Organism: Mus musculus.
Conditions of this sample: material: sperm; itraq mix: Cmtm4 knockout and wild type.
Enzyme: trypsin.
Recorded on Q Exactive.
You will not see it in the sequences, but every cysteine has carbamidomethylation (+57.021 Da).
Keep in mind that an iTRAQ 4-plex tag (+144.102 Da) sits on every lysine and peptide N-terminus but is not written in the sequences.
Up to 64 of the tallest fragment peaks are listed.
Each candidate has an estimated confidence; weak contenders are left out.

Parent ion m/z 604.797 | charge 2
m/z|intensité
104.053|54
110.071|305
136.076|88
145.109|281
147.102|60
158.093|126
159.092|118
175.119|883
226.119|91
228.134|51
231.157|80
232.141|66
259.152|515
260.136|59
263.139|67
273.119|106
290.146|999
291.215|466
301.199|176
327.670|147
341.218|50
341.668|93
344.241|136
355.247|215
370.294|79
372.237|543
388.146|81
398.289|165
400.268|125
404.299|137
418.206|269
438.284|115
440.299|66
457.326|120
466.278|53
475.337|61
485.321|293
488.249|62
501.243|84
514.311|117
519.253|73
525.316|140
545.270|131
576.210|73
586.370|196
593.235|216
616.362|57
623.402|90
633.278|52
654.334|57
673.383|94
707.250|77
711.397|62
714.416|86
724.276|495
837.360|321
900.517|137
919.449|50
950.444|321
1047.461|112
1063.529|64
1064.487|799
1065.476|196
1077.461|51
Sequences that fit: {"NLIMGMDDR": "very high, 99%"}
Elemental formula: C46[13C]3H85N14[15N]O16S2
Calculated monoisotopic mass: 1207.5811 Da
Share of listed intensity explained: 51%
Bonds covered: 7 of 8
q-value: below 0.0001
Protein match: Dynein axonemal heavy chain 3 (Dnah3, Q8BW94)
Species: Mus musculus
Neutral mass: 1207.579 Da
Order taken from the database: M6-D7
Marked peaks:
y1 175.119
y2 290.146
y5 593.235
y6 724.276
y7 837.360
y8 950.444
b1 259.152
b2 372.237
b3 485.321
b4 616.362
b5 673.383
b7 919.449
y1-17 158.093
y2-17 273.119
y3-17 388.146
y5-17 576.210
y6-17 707.250
a1 231.157
a2 344.241
a3 457.326
immonium M 104.053
tag ion 145.109